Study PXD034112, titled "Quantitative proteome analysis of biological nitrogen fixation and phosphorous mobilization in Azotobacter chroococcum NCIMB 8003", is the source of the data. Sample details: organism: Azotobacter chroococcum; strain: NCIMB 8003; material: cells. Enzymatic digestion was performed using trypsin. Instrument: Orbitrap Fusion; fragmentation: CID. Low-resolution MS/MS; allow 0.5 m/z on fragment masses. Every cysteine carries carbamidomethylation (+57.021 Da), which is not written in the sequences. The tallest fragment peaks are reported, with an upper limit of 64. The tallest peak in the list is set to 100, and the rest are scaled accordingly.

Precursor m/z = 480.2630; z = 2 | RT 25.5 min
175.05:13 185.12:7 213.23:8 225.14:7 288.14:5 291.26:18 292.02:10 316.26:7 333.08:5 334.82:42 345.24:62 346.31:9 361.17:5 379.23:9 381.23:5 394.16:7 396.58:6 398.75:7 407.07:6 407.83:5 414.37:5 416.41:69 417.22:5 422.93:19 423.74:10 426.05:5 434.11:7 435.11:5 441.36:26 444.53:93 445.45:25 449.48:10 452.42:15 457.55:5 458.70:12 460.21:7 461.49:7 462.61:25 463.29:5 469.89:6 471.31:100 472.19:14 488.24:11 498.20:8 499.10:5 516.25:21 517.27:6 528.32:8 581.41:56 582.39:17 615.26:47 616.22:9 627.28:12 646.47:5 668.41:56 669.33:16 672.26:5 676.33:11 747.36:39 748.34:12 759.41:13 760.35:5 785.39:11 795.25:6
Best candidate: AGYSHVGLR
Certainty: 99%
Elemental formula: C42H66N14O12; Calculated monoisotopic mass: 958.4985 Da; Explained intensity: 62%; Cleavages seen: 7 of 8; Measured neutral mass: 958.511 Da
What each peak is: y1 at 175.05, y2 at 288.14, y5 2+ at 291.26, y6 2+ at 334.82, y3 at 345.24, b4-H2O at 361.17, b4 at 379.23, y7 2+ at 416.41, y4 or y8 2+ at 444.53, parent-H2O 2+ at 471.31, a5 at 488.24, b5-H2O at 498.20, b5 at 516.25, b5 isotope at 517.27, y5 at 581.41, y5 isotope at 582.39, b6 at 615.26, b6 isotope at 616.22, y6 at 668.41, y6 isotope at 669.33, b7 at 672.26, b8 at 785.39